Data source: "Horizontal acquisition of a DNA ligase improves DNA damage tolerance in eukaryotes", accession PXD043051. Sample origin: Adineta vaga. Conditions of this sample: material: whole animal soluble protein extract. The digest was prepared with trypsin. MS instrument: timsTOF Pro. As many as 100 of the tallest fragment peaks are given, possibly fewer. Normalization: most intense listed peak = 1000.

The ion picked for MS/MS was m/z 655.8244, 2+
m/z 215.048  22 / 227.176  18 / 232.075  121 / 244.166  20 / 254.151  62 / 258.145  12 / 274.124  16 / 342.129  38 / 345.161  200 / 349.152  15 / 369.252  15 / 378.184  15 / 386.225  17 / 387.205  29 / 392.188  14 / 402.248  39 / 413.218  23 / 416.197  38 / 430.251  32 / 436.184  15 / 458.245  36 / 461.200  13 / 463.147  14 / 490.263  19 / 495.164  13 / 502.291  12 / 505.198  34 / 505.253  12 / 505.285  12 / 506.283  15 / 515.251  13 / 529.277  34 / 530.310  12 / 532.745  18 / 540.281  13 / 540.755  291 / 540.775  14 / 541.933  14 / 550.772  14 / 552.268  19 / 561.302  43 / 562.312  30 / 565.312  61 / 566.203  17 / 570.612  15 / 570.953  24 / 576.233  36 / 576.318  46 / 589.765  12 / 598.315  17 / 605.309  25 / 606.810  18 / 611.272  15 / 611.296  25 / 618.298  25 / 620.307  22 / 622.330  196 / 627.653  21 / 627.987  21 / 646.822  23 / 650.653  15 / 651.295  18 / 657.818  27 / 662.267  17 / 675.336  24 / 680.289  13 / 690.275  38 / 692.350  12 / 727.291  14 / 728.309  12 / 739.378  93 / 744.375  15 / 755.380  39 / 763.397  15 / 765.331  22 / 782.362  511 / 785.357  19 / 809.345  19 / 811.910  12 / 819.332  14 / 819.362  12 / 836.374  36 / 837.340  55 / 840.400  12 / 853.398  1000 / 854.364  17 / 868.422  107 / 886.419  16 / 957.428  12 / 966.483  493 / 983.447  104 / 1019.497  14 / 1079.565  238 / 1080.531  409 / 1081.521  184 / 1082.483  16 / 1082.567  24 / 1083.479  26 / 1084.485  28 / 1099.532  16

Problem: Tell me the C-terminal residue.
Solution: That is arginine (R).

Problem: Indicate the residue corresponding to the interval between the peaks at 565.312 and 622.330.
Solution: The two peaks differ by 57.018; this matches glycine (G), residue mass 57.021.

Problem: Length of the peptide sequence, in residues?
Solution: 11 residues long.

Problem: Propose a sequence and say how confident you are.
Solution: AC(cam)LIAC(cam)GYNIR
Confidence: 99%

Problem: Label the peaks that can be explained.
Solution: internal LI 227.18 | b2 232.08 | internal C(cam)L 274.12 | b3 345.16 | internal C(cam)LI 387.21 | y3 402.25 | a4 430.25 | b4 458.25 | internal C(cam)GYN 495.16 | b5 529.28 | y9++ 540.28 | y4 565.31 | y5-NH3 605.31 | y10++ 620.31 | y5 622.33 | p-H2O++ 646.82 | y6-NH3 765.33 | y6 782.36 | y7-NH3 836.37 | y7 853.40 | y8 966.48 | y9 1079.57
Probable co-eluting peptide: SGLSC(cam)LHIAAAMGHADTVR (3+), giving b3 258.15 | y4 490.26 | y5 561.30 | y7 755.38 | y8 886.42 | y11 1099.53